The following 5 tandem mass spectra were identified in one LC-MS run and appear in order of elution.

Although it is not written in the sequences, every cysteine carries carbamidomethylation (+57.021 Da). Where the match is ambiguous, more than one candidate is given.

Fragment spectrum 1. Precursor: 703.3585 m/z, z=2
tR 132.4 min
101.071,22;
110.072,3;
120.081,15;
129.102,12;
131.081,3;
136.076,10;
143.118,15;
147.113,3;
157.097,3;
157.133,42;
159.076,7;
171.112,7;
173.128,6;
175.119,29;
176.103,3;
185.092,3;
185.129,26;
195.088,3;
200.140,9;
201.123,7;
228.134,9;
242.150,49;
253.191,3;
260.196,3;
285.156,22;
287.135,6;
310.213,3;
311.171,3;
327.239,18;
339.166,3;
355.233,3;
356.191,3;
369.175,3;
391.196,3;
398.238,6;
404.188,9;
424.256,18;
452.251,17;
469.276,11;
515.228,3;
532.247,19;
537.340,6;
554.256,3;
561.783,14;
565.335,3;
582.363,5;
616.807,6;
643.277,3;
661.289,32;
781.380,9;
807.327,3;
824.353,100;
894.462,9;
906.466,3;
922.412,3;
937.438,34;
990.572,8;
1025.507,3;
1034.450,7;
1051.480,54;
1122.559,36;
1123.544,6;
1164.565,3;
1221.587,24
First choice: ALGLNIYEQNDR [almost certain]
PTMs: none
Matched intensity: 73%
Bond coverage: 9 of 11
Protein: Moesin (MSN, P26038)
Location: 222-233
Neutral mass: 1404.702 Da
What each peak is: 101.071 (imm Q), 136.076 (imm Y), 143.118 (internal LG-CO), 157.133 (a2), 171.112 (internal LG), 175.119 (y1), 185.129 (b2), 200.140 (internal LN-CO), 228.134 (internal LN), 242.150 (b3), 285.156 (internal GLN), 327.239 (a4), 355.233 (b4), 391.196 (internal NIY), 398.238 (internal LGLN), 404.188 (y3), 452.251 (b5-NH3), 469.276 (b5), 532.247 (y4), 565.335 (b6-NH3), 582.363 (b6), 643.277 (y5-H2O), 661.289 (y5), 807.327 (y6-NH3), 824.353 (y6), 937.438 (y7), 1034.450 (y8-NH3), 1051.480 (y8), 1164.565 (y9), 1221.587 (y10)

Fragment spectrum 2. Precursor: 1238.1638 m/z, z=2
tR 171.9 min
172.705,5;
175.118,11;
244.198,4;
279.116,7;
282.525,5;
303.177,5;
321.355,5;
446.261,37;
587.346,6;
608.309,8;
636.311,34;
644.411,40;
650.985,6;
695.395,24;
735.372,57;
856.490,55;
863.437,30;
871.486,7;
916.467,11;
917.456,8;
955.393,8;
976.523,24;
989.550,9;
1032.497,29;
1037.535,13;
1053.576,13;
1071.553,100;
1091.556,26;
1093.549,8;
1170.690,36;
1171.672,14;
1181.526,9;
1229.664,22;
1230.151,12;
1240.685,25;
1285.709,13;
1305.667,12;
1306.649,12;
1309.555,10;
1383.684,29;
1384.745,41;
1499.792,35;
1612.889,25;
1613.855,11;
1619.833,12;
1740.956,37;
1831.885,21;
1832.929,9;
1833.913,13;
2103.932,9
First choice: IQEQHVQIDVDVSKPDLTAALR [highly likely]
PTMs: none
Matched intensity: 50%
Bond coverage: 10 of 21
Protein: Vimentin (VIM, P08670)
Location: 249-270
Neutral mass: 2474.313 Da
What each peak is: 175.118 (y1), 636.311 (b5), 644.411 (y6), 735.372 (b6), 856.490 (y8), 863.437 (b7), 916.467 (b16++), 976.523 (b8), 1091.556 (b9), 1170.690 (y11), 1229.664 (prec-NH3++), 1285.709 (y12), 1305.667 (b11), 1499.792 (y14), 1612.889 (y15), 1619.833 (b14), 1740.956 (y16), 1831.885 (b16)

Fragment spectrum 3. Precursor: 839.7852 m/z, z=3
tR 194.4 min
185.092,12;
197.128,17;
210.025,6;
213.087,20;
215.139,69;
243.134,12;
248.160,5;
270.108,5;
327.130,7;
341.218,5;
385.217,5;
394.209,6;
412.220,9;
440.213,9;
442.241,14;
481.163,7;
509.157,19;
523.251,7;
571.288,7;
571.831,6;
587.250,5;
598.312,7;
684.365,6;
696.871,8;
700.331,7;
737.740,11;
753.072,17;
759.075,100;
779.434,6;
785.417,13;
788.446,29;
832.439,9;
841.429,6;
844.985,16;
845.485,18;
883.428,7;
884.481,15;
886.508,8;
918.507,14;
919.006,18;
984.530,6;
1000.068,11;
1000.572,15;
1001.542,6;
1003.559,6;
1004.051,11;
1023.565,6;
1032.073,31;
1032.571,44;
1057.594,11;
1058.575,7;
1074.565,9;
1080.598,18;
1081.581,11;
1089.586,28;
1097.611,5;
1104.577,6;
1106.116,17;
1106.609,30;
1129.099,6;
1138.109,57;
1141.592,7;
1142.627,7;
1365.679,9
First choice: EIPDGGLM(ox)LPLREPVVTLEGHTK [almost certain]
PTMs: oxidation on M8
Matched intensity: 70%
Bond coverage: 15 of 22
Protein: Coronin-1A (CORO1A, P31146)
Location: 110-132
Neutral mass: 2516.334 Da
What each peak is: 215.139 (a2), 243.134 (b2), 248.160 (y2), 270.108 (internal PDG), 327.130 (internal PDGG), 385.217 (y3), 440.213 (internal PDGGL), 442.241 (y4), 571.288 (y5), 587.250 (internal PDGGLM(ox)), 684.365 (y6), 759.075 (y21+++), 779.434 (y14-H2O++), 785.417 (y7), 788.446 (y14++), 844.985 (y15++), 845.485 (y15++ isotope), 884.481 (y8), 886.508 (y16-CH4SO++), 918.507 (y16++), 919.006 (y16++ isotope), 1000.068 (y19-CH4SO++), 1000.572 (y19-CH4SO++ isotope), 1003.559 (y18++), 1023.565 (y19-NH3++), 1032.073 (y19++), 1032.571 (y19++ isotope), 1080.598 (y10), 1089.586 (y20++), 1106.116 (y21-CH4SO++), 1106.609 (y21-CH4SO++ isotope), 1129.099 (y21-H2O++), 1138.109 (y21++)

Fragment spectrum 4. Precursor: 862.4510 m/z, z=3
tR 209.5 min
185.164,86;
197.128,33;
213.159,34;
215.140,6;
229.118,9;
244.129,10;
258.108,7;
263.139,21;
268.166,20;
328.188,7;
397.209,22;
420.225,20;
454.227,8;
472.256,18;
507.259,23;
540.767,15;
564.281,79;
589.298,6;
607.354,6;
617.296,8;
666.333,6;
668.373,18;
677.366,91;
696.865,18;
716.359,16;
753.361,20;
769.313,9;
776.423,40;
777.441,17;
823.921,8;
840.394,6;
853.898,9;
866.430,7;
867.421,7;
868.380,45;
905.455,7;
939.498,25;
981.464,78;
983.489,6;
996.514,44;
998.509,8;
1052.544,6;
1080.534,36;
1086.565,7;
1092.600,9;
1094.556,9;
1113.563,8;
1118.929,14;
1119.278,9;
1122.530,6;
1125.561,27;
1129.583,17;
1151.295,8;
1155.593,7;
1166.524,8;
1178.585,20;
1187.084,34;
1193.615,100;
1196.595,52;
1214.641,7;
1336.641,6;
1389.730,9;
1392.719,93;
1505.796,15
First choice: VIDSGDGVTHVIPVAEGYVIGSCIK [almost certain]
PTMs: only the fixed ones
Matched intensity: 77%
Bond coverage: 14 of 24
Neutral mass: 2584.331 Da
What each peak is: 185.164 (a2), 197.128 (internal PV), 213.159 (b2), 229.118 (internal ID), 258.108 (internal AEG), 263.139 (internal YV), 268.166 (internal PVA), 328.188 (b3), 397.209 (b4-H2O), 420.225 (y3), 454.227 (b5-H2O), 507.259 (y4), 540.767 (b11++), 564.281 (y5), 617.296 (internal PVAEGY), 677.366 (y6), 696.865 (y13++), 776.423 (y7), 823.921 (b17++), 905.455 (b18++), 939.498 (y8), 981.464 (b10), 996.514 (y9), 1080.534 (b11), 1125.561 (y10), 1129.583 (y22++), 1178.585 (y11-H2O), 1187.084 (y23++), 1193.615 (b12), 1196.595 (y11), 1389.730 (b14), 1392.719 (y13), 1505.796 (y14)

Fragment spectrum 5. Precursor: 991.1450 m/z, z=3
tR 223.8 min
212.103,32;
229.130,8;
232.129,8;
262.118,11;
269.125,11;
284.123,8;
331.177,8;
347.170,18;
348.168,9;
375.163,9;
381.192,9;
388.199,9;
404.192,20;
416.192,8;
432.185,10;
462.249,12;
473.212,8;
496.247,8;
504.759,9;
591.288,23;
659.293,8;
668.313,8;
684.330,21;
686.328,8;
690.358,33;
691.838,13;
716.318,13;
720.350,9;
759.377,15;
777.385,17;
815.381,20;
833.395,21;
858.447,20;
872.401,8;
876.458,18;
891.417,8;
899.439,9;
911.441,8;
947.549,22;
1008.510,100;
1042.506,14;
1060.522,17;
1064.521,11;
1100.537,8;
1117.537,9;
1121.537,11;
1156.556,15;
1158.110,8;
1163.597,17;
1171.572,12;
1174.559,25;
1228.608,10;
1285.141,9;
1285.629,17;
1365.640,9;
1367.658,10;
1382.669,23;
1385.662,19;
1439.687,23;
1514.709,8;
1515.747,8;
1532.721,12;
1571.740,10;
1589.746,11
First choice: FGGFGGPGGVGGLGGPGGFGPGGYPGGIHEVSVN [highly likely]
PTMs: none
Matched intensity: 64%
Bond coverage: 14 of 33
Protein: Keratin, type II cytoskeletal 2 epidermal (KRT2, P35908)
Location: 123-156
Neutral mass: 2970.413 Da
What each peak is: 212.103 (internal GGP), 232.129 (y2), 262.118 (b3), 269.125 (internal GGPG), 375.163 (internal PGGY), 416.192 (internal PGGFG), 462.249 (internal PGGIH), 496.247 (y10-NH3++), 504.759 (y10++), 591.288 (internal PGGIHE), 659.293 (b8-H2O), 684.330 (y6), 691.838 (y14++), 716.318 (b9-H2O), 720.350 (y15++), 815.381 (b10-H2O), 833.395 (b10), 872.401 (b11-H2O), 899.439 (y19++), 1008.510 (y10), 1042.506 (b13-H2O), 1060.522 (b13), 1117.537 (b14), 1156.556 (b15-H2O), 1171.572 (y11), 1174.559 (b15), 1228.608 (y12), 1285.629 (y13), 1365.640 (y14-NH3), 1367.658 (b18-H2O), 1382.669 (y14), 1385.662 (b18), 1439.687 (y15), 1514.709 (b19-H2O), 1532.721 (b19), 1571.740 (b20-H2O), 1589.746 (b20)

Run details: Sample organism: Homo sapiens. Experimental condition: material: peripheral blood mononuclear cell nuclear extract; treatment: none (nuclear proteome); extract: nuclear extract, FASP digest; method: label-free, UPS2 spike-in. MS2 fragmentation method: HCD.